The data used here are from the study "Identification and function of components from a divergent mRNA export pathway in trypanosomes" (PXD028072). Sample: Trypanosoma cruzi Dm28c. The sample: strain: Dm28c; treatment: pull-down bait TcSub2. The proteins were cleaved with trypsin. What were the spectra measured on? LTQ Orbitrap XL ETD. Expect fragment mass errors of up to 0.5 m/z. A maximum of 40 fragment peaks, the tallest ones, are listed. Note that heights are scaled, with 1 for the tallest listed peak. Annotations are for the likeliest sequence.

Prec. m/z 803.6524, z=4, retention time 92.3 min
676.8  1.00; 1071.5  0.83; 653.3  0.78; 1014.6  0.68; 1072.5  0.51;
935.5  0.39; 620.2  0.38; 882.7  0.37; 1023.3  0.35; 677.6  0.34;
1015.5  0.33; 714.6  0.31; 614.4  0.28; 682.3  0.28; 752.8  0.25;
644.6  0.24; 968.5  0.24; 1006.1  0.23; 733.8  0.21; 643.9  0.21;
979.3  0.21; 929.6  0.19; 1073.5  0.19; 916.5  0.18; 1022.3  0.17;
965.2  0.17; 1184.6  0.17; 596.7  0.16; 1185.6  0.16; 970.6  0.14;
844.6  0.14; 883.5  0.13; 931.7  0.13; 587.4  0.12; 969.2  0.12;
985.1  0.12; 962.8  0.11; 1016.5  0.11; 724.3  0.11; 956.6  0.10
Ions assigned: {"682.3": "y5", "1071.5": "y9", "1184.6": "y10", "935.5": "y27^3+", "968.5": "y28^3+", "620.2": "b19^3+", "979.3": "b20^2+", "653.3": "b20^3+", "676.8": "b21^3+", "714.6": "b22^3+", "931.7": "b28^3+", "985.1": "b29^3+", "882.7": "y25^3+ or b27^3+", "929.6": "b9 or b19^2+", "1014.6": "y8 or b21^2+", "1072.5": "y9 M+1"}
Proposed peptide: VPIVSAQPHMGVGMGTHSAVALGGFQDFC(cam)LK
Posterior probability: 0.99
Alternatives: -
PTMs: carbamidomethylation on C29
Molecular formula: C142H223N39O40S3
Share of listed intensity explained: 59%
Source protein: RNA helicase (TCDM_04204, V5B1V6)
Precursor neutral mass: 3210.580 Da
Order not fixed by the main ion series: V1-I3, S5-A19, G23-Q26, D27-F28, L30-K31